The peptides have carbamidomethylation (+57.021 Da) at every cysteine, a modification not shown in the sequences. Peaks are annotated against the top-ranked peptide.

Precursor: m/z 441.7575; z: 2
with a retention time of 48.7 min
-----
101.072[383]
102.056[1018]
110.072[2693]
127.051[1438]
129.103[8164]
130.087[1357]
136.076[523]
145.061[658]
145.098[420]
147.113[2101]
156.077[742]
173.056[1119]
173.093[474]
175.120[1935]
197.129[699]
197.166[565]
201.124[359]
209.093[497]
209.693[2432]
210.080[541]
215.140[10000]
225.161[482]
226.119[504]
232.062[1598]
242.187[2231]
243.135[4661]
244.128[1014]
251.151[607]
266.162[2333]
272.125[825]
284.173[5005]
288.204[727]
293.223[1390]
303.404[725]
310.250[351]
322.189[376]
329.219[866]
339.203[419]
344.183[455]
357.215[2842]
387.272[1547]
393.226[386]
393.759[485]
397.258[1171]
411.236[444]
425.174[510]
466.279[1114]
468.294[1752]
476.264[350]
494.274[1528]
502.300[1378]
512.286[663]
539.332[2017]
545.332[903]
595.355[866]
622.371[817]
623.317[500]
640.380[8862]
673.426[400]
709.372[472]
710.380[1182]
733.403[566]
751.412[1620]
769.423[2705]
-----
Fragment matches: 147.113 = y1 +K; 284.173 = y2 +H; 397.258 = y3 +L; 468.294 = y4 +A; 539.332 = y5 +A; 640.380 = y6 +T; 769.423 = y7 +E; 243.135 = b2 +LE; 344.183 = b3 +T; 129.103 = y1-H2O; 130.087 = y1-NH3; 266.162 = y2-H2O; 622.371 = y6-H2O; 751.412 = y7-H2O; 215.140 = a2; 145.098 = int TA-CO; 173.093 = int TA; 226.119 = int TAA-H2O; 244.128 = int TAA; 251.151 = int LH; 322.189 = int ALH; 357.215 = int TAAL; 393.226 = int AALH; 102.056 = immonium E; 110.072 = immonium H
Peptide matches:
1. LETAALHK 99%
Modified residues: none
Molecular formula: C39H67N11O12
Calculated mass: 881.4971 Da
Bond coverage: 7 of 7
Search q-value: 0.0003
Observed mass: 881.500 Da
Residues the ladder does not order: none

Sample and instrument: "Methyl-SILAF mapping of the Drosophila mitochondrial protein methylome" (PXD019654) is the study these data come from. Origin (species): Drosophila melanogaster. Cleaved with trypsin. Fragmentation: HCD.